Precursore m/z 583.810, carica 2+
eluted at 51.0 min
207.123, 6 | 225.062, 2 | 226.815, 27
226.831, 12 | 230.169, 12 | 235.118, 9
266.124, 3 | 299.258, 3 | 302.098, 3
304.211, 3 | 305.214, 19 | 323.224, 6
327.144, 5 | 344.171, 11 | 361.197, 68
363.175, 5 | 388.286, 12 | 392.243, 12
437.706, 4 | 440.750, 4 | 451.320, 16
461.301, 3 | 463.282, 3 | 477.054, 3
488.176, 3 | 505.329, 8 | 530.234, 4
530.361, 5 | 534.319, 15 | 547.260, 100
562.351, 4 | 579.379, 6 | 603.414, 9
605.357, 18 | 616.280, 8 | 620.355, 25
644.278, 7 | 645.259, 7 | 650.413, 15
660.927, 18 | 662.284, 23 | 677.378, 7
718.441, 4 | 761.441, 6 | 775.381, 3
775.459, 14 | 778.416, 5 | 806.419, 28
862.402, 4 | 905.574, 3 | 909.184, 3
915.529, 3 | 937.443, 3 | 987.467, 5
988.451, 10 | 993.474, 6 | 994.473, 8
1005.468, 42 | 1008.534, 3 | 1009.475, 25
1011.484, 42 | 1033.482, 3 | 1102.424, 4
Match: [+304.2071]-SLN[+0.9840]GEWR (98%)
PTMs: a TMTpro tag on the N-terminus and deamidation on N3; Intensity explained: 43%; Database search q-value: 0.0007
Peak identities: y4 547.260 | y2 361.197 | b5 806.419 | b3 620.355 | y5 662.284 | tag ion 305.214 | b1 392.243 | y2-NH3 344.171 | b2 505.329 | b4 677.378 | y5-H2O 644.278 | y5-NH3 645.259 | y4-NH3 530.234 | internal-N[+0.9840]GE 302.098 | internal-N[+0.9840]GEW 488.176

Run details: Digestion enzyme: trypsin. Spectra were acquired on Orbitrap Fusion Lumos.